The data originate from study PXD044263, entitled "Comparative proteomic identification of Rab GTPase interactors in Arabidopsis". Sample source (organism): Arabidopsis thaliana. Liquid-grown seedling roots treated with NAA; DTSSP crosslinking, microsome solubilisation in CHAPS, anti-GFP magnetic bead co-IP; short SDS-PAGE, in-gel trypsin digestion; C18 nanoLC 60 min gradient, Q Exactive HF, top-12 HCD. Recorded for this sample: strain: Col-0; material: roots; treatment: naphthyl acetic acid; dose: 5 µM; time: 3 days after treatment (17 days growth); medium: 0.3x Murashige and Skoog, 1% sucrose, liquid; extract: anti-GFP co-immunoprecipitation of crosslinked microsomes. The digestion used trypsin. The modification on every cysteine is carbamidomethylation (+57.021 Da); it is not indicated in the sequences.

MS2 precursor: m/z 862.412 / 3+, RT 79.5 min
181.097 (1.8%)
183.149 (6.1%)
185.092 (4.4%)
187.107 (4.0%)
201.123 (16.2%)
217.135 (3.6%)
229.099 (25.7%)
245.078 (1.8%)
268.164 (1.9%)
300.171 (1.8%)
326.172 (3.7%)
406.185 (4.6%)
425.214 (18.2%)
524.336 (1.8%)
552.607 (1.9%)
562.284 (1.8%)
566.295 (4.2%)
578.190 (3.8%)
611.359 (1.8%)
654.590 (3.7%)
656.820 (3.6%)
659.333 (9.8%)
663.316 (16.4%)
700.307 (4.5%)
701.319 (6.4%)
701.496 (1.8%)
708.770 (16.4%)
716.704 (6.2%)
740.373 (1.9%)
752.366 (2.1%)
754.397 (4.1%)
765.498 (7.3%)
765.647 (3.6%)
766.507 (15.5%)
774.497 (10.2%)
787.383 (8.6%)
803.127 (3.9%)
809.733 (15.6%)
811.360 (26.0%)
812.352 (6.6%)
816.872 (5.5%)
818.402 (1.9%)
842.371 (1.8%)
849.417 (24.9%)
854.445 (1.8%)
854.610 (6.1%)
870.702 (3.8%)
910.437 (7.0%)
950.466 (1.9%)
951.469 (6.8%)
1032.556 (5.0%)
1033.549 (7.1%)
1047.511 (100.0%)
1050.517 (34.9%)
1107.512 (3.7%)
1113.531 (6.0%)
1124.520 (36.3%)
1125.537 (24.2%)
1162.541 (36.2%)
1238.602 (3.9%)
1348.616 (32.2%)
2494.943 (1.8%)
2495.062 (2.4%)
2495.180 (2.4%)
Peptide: VTHSPSSDVVDIWDPTSVIMEDR 99%
Calculated mass: 2584.2115 Da; Explained intensity: 52%; Bond coverage: 11 of 22
Ions assigned:
181.097 (1.8%) none
183.149 (6.1%) none
185.092 (4.4%) SP internal
187.107 (4.0%) SV internal
201.123 (16.2%) b2
217.135 (3.6%) none
229.099 (25.7%) none
245.078 (1.8%) ED internal
268.164 (1.9%) none
300.171 (1.8%) IW internal
326.172 (3.7%) none
406.185 (4.6%) b8(2+)
425.214 (18.2%) b4
524.336 (1.8%) none
552.607 (1.9%) none
562.284 (1.8%) none
566.295 (4.2%) none
578.190 (3.8%) none
611.359 (1.8%) none
654.590 (3.7%) none
656.820 (3.6%) none
659.333 (9.8%) none
663.316 (16.4%) y5
700.307 (4.5%) none
701.319 (6.4%) none
701.496 (1.8%) none
708.770 (16.4%) none
716.704 (6.2%) none
740.373 (1.9%) none
752.366 (2.1%) none
754.397 (4.1%) none
765.498 (7.3%) none
765.647 (3.6%) none
766.507 (15.5%) none
774.497 (10.2%) none
787.383 (8.6%) none
803.127 (3.9%) none
809.733 (15.6%) none
811.360 (26.0%) b8
812.352 (6.6%) none
816.872 (5.5%) none
818.402 (1.9%) b15(2+)
842.371 (1.8%) none
849.417 (24.9%) y7
854.445 (1.8%) none
854.610 (6.1%) none
870.702 (3.8%) none
910.437 (7.0%) b9
950.466 (1.9%) y8
951.469 (6.8%) none
1032.556 (5.0%) none
1033.549 (7.1%) none
1047.511 (100.0%) y9
1050.517 (34.9%) none
1107.512 (3.7%) none
1113.531 (6.0%) none
1124.520 (36.3%) b11
1125.537 (24.2%) none
1162.541 (36.2%) y10
1238.602 (3.9%) none
1348.616 (32.2%) y11
2494.943 (1.8%) none
2495.062 (2.4%) none
2495.180 (2.4%) none